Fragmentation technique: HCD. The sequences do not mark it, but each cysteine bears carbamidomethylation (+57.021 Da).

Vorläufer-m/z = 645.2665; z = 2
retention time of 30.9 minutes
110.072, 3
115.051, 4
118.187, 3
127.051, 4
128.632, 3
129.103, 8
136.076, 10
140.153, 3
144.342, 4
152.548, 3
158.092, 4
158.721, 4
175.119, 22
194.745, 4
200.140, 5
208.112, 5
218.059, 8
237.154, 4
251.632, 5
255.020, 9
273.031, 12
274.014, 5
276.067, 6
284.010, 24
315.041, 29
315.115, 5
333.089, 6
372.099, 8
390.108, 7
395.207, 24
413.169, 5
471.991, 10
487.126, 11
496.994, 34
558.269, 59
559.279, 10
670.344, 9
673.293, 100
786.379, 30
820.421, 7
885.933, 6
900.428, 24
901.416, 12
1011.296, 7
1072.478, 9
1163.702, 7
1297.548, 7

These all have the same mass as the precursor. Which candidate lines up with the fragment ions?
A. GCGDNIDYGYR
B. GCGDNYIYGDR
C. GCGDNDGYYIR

A fits best.

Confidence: near certain
Fragment matches: y1 = 175.119, y3 = 395.207, y4 = 558.269, y5 = 673.293, y6 = 786.379, y7 = 900.428, y9 = 1072.478, b2 = 218.059, b4 = 390.108, y1-NH3 = 158.092, b4-H2O = 372.099, b5-NH3 = 487.126, int CGD = 333.089, imm(Y) = 136.076